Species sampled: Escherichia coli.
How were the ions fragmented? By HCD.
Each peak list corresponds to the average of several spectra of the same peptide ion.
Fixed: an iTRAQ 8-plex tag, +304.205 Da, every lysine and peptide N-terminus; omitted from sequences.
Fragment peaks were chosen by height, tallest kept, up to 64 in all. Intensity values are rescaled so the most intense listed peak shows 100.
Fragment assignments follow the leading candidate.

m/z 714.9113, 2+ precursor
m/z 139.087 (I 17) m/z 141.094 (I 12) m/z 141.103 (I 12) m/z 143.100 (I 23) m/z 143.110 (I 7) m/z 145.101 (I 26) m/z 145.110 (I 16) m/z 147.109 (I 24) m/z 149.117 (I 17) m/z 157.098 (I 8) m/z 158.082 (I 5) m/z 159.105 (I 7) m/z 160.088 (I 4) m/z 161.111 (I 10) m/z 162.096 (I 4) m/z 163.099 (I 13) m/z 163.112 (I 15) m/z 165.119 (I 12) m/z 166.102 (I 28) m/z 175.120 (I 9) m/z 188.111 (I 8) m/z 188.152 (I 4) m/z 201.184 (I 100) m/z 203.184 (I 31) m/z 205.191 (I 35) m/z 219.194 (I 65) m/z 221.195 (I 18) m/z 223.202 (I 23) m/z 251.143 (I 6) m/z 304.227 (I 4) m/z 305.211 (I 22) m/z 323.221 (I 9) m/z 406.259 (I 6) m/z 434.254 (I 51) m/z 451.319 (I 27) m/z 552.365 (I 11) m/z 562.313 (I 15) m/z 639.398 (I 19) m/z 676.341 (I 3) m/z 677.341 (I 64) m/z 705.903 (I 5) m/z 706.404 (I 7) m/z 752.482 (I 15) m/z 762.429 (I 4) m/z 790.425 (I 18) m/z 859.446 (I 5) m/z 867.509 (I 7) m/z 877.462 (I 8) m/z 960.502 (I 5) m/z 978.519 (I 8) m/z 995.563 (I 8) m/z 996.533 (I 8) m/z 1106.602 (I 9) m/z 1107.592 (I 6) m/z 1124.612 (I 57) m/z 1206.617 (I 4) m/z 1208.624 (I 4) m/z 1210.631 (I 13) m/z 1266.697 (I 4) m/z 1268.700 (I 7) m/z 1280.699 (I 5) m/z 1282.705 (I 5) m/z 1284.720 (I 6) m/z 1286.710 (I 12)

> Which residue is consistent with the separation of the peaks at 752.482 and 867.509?
Here the gap is 115.027, a match for aspartate (D) with its residue mass of 115.027.

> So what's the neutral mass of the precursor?
In daltons, 1427.808, from (m/z − 1.00728) × 2.

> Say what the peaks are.
y1 +K 451.319
y2 +T 552.365
y3 +S 639.398
y4 +I 752.482
y5 +D 867.509
y6 +Q 995.563
b1 +E 434.254
b2 +Q 562.313
b3 +D 677.341
b4 +I 790.425
b5 +S 877.462
b5-H2O 859.446
b6-H2O 960.502
a1 406.259
a4 762.429
prec-H2O 2+ 705.903
prec-NH3 2+ 706.404
intact tag 305.211

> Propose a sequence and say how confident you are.
EQDISTK
Estimated probability: 99%

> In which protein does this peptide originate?
Uracil phosphoribosyltransferase (upp, P0A8F0), residues 20 to 26.

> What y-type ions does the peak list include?
y1, y2, y3, y4, y5 and y6.

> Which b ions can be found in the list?
b1, b2, b3, b4 and b5.

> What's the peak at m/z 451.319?
It is y1 at m/z 451.319: the last residue (K), charge 1+.